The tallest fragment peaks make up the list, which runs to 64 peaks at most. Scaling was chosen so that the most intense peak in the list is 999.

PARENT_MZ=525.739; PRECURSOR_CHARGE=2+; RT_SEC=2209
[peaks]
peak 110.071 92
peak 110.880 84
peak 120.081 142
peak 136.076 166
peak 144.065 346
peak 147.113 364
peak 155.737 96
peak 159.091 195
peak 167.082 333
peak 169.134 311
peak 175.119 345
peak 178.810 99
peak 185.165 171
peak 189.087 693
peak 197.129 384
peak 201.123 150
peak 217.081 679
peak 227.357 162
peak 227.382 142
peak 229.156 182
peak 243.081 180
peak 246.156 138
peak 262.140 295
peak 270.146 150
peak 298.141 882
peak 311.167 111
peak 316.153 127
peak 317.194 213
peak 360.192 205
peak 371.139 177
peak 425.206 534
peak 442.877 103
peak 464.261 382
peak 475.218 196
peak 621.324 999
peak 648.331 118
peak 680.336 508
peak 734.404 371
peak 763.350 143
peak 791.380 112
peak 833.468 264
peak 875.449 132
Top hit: [-17.0265]-QMQSEFAAR, probability 99%
Elemental formula: C44H67N13O15S; Intensity explained: 19%; Cleavages seen: 6 of 8; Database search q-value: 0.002; Protein: Golgin subfamily A member 5 (GOLGA5, Q8TBA6); Residues: 370-378; Protein's organism: Homo sapiens; Order taken from the database: Q1-M2, S4-E5
Peak assignments:
| m/z | ion |
|---|---|
| 175.12 | y1 |
| 246.16 | y2 |
| 317.19 | y3 |
| 464.26 | y4 |
| 680.34 | y6 |
| 243.08 | b2 |
| 371.14 | b3 |
| 791.38 | y7-NH3 |
| 120.08 | Imm-F |

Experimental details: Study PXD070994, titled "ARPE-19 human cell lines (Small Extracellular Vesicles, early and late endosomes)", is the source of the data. Species of origin: Homo sapiens. The protein sample was treated with trypsin for digestion. What were the spectra measured on? Q Exactive HF.